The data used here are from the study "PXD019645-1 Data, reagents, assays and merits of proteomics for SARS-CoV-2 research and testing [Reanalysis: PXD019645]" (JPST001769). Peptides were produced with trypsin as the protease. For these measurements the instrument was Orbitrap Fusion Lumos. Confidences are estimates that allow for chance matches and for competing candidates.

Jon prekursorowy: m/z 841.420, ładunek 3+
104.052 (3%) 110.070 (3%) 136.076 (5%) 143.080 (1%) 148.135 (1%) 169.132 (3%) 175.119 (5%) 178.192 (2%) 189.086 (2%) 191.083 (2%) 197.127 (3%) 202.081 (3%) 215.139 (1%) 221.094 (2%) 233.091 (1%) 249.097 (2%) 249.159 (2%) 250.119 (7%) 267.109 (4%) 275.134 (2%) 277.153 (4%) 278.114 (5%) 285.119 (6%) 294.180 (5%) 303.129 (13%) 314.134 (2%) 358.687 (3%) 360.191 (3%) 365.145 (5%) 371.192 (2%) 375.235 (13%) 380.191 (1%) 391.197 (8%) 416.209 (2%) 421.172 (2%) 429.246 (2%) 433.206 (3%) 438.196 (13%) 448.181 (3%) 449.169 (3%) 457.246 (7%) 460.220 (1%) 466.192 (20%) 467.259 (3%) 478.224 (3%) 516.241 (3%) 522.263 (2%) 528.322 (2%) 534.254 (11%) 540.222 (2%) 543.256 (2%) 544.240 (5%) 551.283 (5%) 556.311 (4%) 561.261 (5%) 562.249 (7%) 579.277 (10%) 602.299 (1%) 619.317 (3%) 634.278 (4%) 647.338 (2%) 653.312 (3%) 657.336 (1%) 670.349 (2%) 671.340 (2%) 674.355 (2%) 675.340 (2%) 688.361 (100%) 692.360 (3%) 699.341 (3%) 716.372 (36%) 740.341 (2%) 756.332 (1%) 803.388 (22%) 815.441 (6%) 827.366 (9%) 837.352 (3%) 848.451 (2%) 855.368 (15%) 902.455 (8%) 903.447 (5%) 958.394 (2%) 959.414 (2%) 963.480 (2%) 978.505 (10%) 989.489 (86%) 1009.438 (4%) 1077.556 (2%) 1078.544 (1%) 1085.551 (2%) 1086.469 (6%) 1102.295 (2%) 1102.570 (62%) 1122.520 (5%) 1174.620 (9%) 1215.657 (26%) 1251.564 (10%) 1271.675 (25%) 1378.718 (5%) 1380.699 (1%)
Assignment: HELC[Carbamidomethyl]LSDPGLEPPVYVPPPSYR
How sure: 99%
Formula: C115H172N28O34S; Calculated mass: 2521.2311 Da; Cleavages seen: 17 of 21; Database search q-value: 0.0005; Precursor neutral mass: 2521.238 Da
Ions assigned: 175.119 y1; 522.263 y4; 619.317 y5; 716.372 y6; 358.687 y6²⁺; 815.441 y7; 978.505 y8; 1077.556 y9; 1174.620 y10; 1271.675 y11; 267.109 b2; 380.191 b3; 540.222 b4; 653.312 b5; 740.341 b6; 855.368 b7; 1009.438 b9; 1122.520 b10; 1251.564 b11; 602.299 y5-NH3; 699.341 y6-NH3; 249.097 b2-H2O; 837.352 b7-H2O; 827.366 a7; 294.180 int PPV; 360.191 int PVY; 457.246 int PPVY; 556.311 int PPVYV; 110.070 immonium H; 136.076 immonium Y
Likely also present: TSNYLISVDPTDLSR/2 at m/z 840.92, with 189.086 b2; 303.129 b3; 375.235 y3; 466.192 b4; 579.277 b5; 688.361 y6; 692.360 b6; 803.388 y7; 902.455 y8; 989.489 y9; 1102.570 y10; 1215.657 y11; 1378.718 y12